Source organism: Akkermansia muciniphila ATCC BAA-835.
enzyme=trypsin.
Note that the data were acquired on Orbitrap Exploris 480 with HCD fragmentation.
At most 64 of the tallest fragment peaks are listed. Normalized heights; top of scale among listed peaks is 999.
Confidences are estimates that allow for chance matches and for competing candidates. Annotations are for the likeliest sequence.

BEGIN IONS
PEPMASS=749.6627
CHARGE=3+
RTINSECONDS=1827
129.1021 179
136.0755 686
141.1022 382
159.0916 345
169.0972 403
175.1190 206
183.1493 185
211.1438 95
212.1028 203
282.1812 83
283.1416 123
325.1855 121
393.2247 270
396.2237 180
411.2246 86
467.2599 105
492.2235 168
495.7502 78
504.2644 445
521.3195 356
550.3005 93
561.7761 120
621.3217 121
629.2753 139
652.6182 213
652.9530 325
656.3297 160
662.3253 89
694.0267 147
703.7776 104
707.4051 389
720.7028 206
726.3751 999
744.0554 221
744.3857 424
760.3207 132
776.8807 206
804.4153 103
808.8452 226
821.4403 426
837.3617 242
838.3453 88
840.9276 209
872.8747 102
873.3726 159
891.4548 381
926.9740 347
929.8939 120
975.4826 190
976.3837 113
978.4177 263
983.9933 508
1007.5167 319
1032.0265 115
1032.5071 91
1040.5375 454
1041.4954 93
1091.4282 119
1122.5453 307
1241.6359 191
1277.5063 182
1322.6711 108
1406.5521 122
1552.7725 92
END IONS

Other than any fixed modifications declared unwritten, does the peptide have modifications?
Negative.

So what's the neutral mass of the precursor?
2245.966 Da = 3 × (m/z − 1.00728).

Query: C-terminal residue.
Arginine, i.e. R.

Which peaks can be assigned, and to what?
175.1190 (y1), 492.2235 (y4), 629.2753 (y5), 760.3207 (y6), 976.3837 (y8), 1091.4282 (y9), 1277.5063 (y10), 1406.5521 (y11), 703.7776 (y11++), 808.8452 (y13++), 837.3617 (y14++), 872.8747 (y15++), 929.8939 (y16++), 978.4177 (y17++), 652.6182 (y17+++), 283.1416 (internal-PNA), 550.3005 (internal-PNAGPI), 136.0755 (Imm-Y), 159.0916 (Imm-W), 652.9530 (y17+++ 13C), 873.3726 (y15++ 13C)

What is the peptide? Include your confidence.
GAYPNAGPIEWDSEMHGMER 0.99